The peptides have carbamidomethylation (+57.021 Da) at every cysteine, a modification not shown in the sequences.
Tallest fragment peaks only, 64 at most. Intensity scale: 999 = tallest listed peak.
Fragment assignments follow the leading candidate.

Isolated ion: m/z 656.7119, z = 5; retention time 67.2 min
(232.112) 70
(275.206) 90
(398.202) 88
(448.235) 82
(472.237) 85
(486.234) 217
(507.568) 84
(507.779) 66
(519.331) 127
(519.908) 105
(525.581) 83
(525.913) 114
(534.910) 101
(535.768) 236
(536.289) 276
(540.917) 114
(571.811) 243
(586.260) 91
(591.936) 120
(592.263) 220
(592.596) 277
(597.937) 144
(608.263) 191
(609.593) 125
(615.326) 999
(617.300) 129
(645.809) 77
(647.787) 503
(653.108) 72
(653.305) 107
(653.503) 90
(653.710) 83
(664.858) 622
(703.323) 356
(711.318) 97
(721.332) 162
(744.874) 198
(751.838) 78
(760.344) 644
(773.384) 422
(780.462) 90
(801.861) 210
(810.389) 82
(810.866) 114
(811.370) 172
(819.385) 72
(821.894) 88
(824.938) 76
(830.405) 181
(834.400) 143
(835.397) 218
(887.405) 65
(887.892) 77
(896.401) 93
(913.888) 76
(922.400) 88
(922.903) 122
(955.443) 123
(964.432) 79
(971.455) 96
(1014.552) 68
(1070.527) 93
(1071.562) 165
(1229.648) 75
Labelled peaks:
- 275.206: y2
- 486.234: b9++
- 507.779: y8++
- 519.331: y4
- 535.768: b10++
- 536.289: y9++
- 540.917: b15+++
- 571.811: y10++
- 597.937: b17+++
- 615.326: y11++
- 617.300: b11++
- 645.809: b12++
- 653.108: precursor-H2O^5
- 653.305: precursor-NH3^5
- 653.503: precursor-NH3^5 isotope
- 664.858: y12++
- 703.323: b13++
- 744.874: y13++
- 751.838: b14-NH3++
- 760.344: b14++
- 773.384: y14++
- 801.861: b15-H2O++
- 810.866: b15++
- 811.370: b15++ isotope
- 821.894: y15-NH3++
- 830.405: y15++
- 834.400: b8
- 887.892: b17-NH3++
- 896.401: b17++
- 971.455: b9
- 1014.552: y8
- 1070.527: b10
- 1229.648: y11
Suggested sequence: AGNHGFHIHVYGDNTNGCVSAGPHFNPFKK
Assignment confidence: almost certain, 99%
Chemical formula: C146H207N45O41S; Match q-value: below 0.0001; Precursor neutral mass: 3278.523 Da

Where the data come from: Species sampled: Nematostella vectensis. The proteins were cleaved with trypsin. Instrument: Q Exactive, HCD.